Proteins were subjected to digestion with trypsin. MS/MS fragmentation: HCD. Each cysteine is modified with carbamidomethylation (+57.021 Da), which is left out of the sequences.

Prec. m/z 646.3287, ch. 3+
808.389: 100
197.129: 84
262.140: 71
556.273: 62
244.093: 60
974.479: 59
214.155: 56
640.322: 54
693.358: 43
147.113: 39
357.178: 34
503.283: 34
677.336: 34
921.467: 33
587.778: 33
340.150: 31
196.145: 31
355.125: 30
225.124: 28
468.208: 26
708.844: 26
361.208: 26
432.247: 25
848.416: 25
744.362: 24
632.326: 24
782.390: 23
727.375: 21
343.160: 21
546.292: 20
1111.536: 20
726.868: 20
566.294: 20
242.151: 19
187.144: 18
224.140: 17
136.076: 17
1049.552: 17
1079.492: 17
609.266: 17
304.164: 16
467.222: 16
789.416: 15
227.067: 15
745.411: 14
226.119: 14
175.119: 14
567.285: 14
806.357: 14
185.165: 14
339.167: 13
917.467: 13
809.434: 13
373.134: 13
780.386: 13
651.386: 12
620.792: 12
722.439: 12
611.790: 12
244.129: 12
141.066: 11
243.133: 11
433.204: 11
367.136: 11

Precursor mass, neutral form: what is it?
1935.964 Da, where the mass equals 3 times (m/z − 1.00728).

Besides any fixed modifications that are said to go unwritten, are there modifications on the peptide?
The answer is no.

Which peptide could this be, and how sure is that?
1. QLDQVLEHGGDIEAAVDK - 0.99

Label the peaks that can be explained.
y1 147.113
a2 214.155
b2-H2O 224.140
b2-NH3 225.124
b2 242.151
internal-LE 243.133
internal-DQ 244.093
y2-H2O 244.129
y2 262.140
b3-H2O 339.167
b3-NH3 340.150
internal-DQV 343.160
b3 357.178
y3 361.208
internal-HGGD 367.136
y4 432.247
b4-H2O 467.222
b4-NH3 468.208
y5 503.283
y11²⁺ 556.273
b5-H2O 566.294
b11-H2O²⁺ 587.778
y12-H2O²⁺ 611.790
y12²⁺ 620.792
y6 632.326
prec-H2O³⁺ 640.322
y13²⁺ 677.336
b13-H2O²⁺ 708.844
y14²⁺ 726.868
y14²⁺ isotope 727.375
b14-H2O²⁺ 744.362
y7 745.411
y15-NH3²⁺ 782.390
y16²⁺ 848.416
y9 917.467
y10 974.479
y11 1111.536
Likely co-fragmented peptide: EDQIDFLEER (2+), giving y1 175.119, y2 304.164, b3 373.134, y3 433.204, y4 546.292, y5 693.358, y6 808.389, y7 921.467